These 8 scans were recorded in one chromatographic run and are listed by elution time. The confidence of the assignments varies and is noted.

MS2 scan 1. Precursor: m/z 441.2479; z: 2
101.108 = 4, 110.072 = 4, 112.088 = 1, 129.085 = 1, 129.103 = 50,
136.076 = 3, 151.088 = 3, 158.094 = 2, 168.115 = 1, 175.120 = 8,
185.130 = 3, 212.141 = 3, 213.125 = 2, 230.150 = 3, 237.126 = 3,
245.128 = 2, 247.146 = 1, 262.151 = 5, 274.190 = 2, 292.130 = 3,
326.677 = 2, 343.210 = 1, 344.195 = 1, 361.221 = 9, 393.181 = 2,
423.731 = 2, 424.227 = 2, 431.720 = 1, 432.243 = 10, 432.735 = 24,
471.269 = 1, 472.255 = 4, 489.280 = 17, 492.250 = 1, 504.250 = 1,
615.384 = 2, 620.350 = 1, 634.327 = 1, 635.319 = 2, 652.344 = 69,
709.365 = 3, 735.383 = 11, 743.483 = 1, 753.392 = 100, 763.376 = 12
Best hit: KTYQVSR (very strong, 99%)
Mods: none; Calculated monoisotopic mass: 880.4767 Da; Protein match: Methyl-coenzyme M reductase subunit alpha (mcrA, Q6LWZ5)
Ions assigned: a1 at 101.108, R-NH3 immonium at 112.088, Y immonium at 136.076, y1-NH3 at 158.094, y1 at 175.120, b2-H2O at 212.141, b2-NH3 at 213.125, b2 at 230.150, y2-NH3 at 245.128, y2 at 262.151, internal YQ at 292.130, y5(2+) at 326.677, y3-H2O at 343.210, y3-NH3 at 344.195, y3 at 361.221, internal TYQ at 393.181, precursor-H2O(2+) at 432.243, precursor-NH3(2+) at 432.735, y4-H2O at 471.269, y4-NH3 at 472.255, y4 at 489.280, internal TYQV at 492.250, b4-NH3 at 504.250, y5-NH3 at 635.319, y5 at 652.344, y6-H2O at 735.383, y6 at 753.392

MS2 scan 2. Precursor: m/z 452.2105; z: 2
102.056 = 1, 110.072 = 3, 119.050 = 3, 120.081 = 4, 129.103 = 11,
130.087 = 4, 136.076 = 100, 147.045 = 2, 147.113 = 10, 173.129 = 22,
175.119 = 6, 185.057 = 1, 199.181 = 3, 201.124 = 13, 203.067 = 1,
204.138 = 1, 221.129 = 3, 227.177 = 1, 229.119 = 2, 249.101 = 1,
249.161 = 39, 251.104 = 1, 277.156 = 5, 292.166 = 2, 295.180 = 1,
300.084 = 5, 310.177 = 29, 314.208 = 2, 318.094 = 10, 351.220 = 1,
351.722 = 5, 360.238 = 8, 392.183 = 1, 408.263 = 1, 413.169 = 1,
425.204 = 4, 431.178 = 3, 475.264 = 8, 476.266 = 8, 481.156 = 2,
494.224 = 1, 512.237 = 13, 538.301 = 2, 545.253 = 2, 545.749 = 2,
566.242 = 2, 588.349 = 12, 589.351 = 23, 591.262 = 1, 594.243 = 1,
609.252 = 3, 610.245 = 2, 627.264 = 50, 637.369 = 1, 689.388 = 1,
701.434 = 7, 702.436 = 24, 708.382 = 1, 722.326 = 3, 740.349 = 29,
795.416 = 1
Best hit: YLDSDYK (very strong, 99%)
Mods: none; Calculated monoisotopic mass: 902.4022 Da; Protein match: Conserved hypothetical Archael protein (MMP1161, Q6LY32)
Ions assigned: y1-H2O at 129.103, y1-NH3 at 130.087, Y immonium at 136.076, y1 at 147.113, internal DS-H2O at 185.057, internal LD-CO at 201.124, internal DS at 203.067, internal LD at 229.119, a2 at 249.161, b2 at 277.156, y2-H2O at 292.166, internal DSD-H2O at 300.084, y2 at 310.177, internal DSD at 318.094, b3 at 392.183, y3 at 425.204, internal LDSD at 431.178, internal DSDY at 481.156, y4-H2O at 494.224, y4 at 512.237, b5 at 594.243, y5-H2O at 609.252, y5 at 627.264, y6 at 740.349

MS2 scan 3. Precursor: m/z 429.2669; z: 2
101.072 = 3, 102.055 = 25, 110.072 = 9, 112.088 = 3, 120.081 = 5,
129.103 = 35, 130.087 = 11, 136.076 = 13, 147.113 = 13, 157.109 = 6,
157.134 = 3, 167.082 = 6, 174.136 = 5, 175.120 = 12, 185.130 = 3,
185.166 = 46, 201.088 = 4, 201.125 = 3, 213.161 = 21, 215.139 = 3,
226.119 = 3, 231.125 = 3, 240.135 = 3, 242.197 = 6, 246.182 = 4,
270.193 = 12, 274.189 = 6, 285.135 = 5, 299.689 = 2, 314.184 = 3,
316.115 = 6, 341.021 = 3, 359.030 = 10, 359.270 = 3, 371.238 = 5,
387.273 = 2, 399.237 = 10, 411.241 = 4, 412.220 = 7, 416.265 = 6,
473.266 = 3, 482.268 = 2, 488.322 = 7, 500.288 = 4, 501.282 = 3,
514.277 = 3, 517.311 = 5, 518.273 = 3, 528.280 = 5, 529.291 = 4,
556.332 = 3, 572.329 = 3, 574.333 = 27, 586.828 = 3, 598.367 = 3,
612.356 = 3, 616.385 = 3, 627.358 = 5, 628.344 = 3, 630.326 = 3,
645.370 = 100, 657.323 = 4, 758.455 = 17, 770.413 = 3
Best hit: VLAGTGALR (very strong, 99%)
Mods: none; Calculated monoisotopic mass: 856.5131 Da; Protein match: F420-dependent methylenetetrahydromethanopterin dehydrogenase (mtd, Q6M099)
Ions assigned: R-NH3 immonium at 112.088, y1-H2O at 157.109, internal LA-CO at 157.134, y1 at 175.120, internal LA at 185.130, a2 at 185.166, b2 at 213.161, y2-H2O at 270.193, y7-H2O(2+) at 314.184, y4-NH3 at 399.237, y4 at 416.265, y5-NH3 at 500.288, y5 at 517.311, y6 at 574.333, y7-H2O at 627.358, y7-NH3 at 628.344, y7 at 645.370, y8 at 758.455

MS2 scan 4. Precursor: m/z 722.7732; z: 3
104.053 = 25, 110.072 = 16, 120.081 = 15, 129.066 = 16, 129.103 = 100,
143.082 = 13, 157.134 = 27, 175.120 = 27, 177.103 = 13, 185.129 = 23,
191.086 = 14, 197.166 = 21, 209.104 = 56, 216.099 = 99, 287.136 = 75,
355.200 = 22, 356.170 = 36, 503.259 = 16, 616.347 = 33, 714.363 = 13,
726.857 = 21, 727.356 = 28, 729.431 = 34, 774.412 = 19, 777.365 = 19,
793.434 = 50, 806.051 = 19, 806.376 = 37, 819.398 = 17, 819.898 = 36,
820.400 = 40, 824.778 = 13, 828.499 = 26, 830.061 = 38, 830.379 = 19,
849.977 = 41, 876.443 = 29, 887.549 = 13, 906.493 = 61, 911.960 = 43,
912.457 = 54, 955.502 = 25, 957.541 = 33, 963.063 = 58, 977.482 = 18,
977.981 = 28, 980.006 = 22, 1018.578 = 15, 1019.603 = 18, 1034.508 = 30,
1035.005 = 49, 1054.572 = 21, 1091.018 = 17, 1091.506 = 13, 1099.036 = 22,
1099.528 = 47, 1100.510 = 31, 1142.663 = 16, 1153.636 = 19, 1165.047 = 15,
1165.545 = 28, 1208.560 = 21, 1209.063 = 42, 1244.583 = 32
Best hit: KILLLGSGELGKEVIIEAQR (weak, 50%); alternatively KILLLGSGEIGKEVIIEAQR (weak, 50%)
Mass alone cannot separate the I and L versions.
Ions assigned under the best match: y1 at 175.120, y4 at 503.259, y5 at 616.347, y6 at 729.431, y15(2+) at 793.434, y7 at 828.499, y16(2+) at 849.977, y8 at 957.541, y18(2+) at 963.063, y19(2+) at 1019.603, y10 at 1142.663

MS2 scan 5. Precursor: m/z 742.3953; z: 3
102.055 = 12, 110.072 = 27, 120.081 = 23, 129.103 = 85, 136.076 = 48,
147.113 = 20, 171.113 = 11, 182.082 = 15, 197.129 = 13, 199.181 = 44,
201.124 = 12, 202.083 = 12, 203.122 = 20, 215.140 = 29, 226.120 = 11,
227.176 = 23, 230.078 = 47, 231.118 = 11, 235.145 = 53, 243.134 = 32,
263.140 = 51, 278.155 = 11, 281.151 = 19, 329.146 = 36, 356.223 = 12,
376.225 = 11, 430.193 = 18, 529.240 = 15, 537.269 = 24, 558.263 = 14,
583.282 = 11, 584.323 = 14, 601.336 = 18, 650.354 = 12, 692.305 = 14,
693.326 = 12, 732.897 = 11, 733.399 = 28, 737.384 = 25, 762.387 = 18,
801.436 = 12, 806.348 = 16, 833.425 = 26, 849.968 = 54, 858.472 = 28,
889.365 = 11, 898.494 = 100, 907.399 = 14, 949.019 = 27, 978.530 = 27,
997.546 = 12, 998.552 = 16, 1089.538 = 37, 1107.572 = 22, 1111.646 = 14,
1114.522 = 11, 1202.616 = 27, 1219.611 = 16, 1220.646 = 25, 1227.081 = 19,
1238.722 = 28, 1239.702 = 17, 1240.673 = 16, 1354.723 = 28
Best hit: NDVTPPPHEPGLLPVWLSEK (strong, 90%)
Mods: none; Calculated monoisotopic mass: 2224.1528 Da; Protein match: Iron-sulfur cluster carrier protein (DVU_2109, Q72A88)
Ions assigned: E immonium at 102.055, H immonium at 110.072, y1-H2O at 129.103, y1 at 147.113, a2 at 202.083, b2 at 230.078, b3 at 329.146, b4 at 430.193, y14(2+) at 801.436, y15(2+) at 849.968, y7 at 858.472, y16(2+) at 898.494, y17(2+) at 949.019, y18(2+) at 998.552, y11 at 1238.722
Likely co-fragmented peptide: HDIYYNTVDGTLAAAYFYK (3+, m/z 742.36): b4 at 529.240, b5 at 692.305, y6 at 762.387, b6 at 806.348, y7 at 833.425, b7 at 907.399, y11 at 1219.611

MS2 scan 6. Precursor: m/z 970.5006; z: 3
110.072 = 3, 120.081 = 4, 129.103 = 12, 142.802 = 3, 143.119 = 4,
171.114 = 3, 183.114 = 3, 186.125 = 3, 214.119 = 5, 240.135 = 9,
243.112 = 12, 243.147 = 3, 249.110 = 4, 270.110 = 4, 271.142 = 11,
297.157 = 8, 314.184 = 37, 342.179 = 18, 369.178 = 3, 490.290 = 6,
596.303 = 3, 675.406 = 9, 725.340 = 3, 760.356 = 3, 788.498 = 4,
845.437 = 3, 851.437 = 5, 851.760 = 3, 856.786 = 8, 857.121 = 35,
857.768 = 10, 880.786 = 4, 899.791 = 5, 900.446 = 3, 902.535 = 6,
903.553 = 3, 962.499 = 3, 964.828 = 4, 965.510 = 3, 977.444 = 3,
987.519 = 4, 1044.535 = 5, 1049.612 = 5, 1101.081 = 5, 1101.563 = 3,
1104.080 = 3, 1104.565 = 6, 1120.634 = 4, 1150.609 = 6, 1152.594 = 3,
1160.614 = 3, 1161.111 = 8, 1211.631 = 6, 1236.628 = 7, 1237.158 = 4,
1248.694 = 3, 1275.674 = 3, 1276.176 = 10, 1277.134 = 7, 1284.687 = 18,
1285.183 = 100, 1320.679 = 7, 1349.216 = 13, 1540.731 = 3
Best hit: GGVGAPGDVLNHEDTLEQAFNIGKKLTE (strong, 90%)
Mods: none; Calculated monoisotopic mass: 2908.4567 Da; Protein match: Iron-sulfur flavoprotein-related (MMP0500, Q6LZX3)
Ions assigned: H immonium at 110.072, F immonium at 120.081, a3 at 186.125, b3 at 214.119, a4 at 243.147, y2 at 249.110, b4 at 271.142, a5 at 314.184, b5 at 342.179, y4 at 490.290, y6 at 675.406, y7 at 788.498, y15-NH3(2+) at 845.437, y8 at 902.535, precursor-NH3(3+) at 964.828, y9 at 1049.612, y10 at 1120.634, y11 at 1248.694

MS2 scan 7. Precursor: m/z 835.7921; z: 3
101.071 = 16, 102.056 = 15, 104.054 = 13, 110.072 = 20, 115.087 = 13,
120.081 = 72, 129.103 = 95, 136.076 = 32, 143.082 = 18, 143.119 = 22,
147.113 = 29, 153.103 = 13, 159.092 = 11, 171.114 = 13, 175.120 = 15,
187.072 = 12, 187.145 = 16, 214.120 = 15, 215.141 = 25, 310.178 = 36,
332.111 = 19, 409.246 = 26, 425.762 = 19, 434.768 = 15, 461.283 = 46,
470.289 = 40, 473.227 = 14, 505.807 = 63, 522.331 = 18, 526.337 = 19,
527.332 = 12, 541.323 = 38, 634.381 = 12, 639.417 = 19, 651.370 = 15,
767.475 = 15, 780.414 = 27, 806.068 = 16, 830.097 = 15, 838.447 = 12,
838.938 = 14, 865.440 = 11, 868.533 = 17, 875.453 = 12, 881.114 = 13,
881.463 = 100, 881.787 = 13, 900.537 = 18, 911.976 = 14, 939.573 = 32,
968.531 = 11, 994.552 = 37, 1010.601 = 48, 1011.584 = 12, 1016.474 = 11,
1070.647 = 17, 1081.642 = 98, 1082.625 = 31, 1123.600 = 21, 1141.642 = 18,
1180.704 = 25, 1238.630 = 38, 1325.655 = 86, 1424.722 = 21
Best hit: KAINVLQTAAAVSDEITEEIVYK (very strong, 99%)
Mods: none; Calculated monoisotopic mass: 2504.3374 Da; Protein match: Replication factor C small subunit (rfcS, Q6M044)
Ions assigned: Q immonium at 101.071, E immonium at 102.056, internal AA-CO at 115.087, y1-H2O at 129.103, Y immonium at 136.076, internal AA at 143.082, internal AV-CO at 143.119, y1 at 147.113, internal AV at 171.114, internal IT-CO at 187.145, internal NV at 214.120, internal IT at 215.141, y2 at 310.178, internal SDE at 332.111, y3 at 409.246, b8-H2O(2+) at 425.762, b8(2+) at 434.768, b9-H2O(2+) at 461.283, b9(2+) at 470.289, internal EITE at 473.227, b10(2+) at 505.807, y4 at 522.331, b5 at 526.337, b11(2+) at 541.323, b13(2+) at 634.381, b6 at 639.417, y5 at 651.370, b7 at 767.475, y6 at 780.414, b8 at 868.533, y7 at 881.463, b9 at 939.573, y8 at 994.552, b10 at 1010.601, b11 at 1081.642, y9 at 1123.600, b12 at 1180.704, y10 at 1238.630, y11 at 1325.655, y12 at 1424.722

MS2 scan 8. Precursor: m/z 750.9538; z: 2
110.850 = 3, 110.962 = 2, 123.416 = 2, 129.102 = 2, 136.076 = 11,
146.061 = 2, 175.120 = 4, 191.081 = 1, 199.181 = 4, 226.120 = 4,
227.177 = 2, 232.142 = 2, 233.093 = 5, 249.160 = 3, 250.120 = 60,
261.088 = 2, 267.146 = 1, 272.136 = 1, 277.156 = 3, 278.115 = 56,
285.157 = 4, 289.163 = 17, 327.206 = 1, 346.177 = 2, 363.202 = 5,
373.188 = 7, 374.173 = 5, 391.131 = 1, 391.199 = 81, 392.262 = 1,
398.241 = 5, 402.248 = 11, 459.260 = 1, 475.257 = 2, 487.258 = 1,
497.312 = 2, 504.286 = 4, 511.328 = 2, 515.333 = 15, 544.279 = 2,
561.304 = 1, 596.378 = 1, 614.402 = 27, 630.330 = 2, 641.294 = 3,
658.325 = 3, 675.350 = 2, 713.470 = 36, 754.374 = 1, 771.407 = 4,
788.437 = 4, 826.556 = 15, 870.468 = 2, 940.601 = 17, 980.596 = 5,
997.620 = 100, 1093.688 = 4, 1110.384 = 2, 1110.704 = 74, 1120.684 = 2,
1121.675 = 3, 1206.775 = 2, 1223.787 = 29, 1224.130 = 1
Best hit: NYLLGNLVVLLGGR (very strong, 99%)
Mods: none; Calculated monoisotopic mass: 1499.8824 Da; Protein match: ATP-dependent zinc metalloprotease FtsH (ftsH, Q72CK5)
Ions assigned: Y immonium at 136.076, y1 at 175.120, internal LL-CO at 199.181, internal LL at 227.177, y2 at 232.142, internal YL-CO at 249.160, a2 at 250.120, b2-NH3 at 261.088, y3-NH3 at 272.136, internal YL at 277.156, b2 at 278.115, internal LGN at 285.157, y3 at 289.163, internal NLV at 327.206, a3 at 363.202, b3-H2O at 373.188, b3-NH3 at 374.173, b3 at 391.199, internal LLGN at 398.241, y4 at 402.248, b4-NH3 at 487.258, b4 at 504.286, y5 at 515.333, b5-NH3 at 544.279, b5 at 561.304, y6 at 614.402, b6-NH3 at 658.325, b6 at 675.350, y7 at 713.470, b7-NH3 at 771.407, b7 at 788.437, y8 at 826.556, y9 at 940.601, y10-NH3 at 980.596, y10 at 997.620, y11-NH3 at 1093.688, y11 at 1110.704, y12 at 1223.787

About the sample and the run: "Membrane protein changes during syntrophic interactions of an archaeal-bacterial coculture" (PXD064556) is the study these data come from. Species listed for the study: Nitratidesulfovibrio vulgaris str. Hildenborough and Methanococcus maripaludis S2. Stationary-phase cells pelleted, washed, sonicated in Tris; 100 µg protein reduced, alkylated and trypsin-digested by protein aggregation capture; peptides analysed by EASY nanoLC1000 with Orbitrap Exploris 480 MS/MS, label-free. Experimental condition: material: whole cells; medium: CCMA medium, anaerobic, 37 °C; time: stationary phase. The protease here was trypsin. Acquired on Orbitrap Exploris 480 with HCD.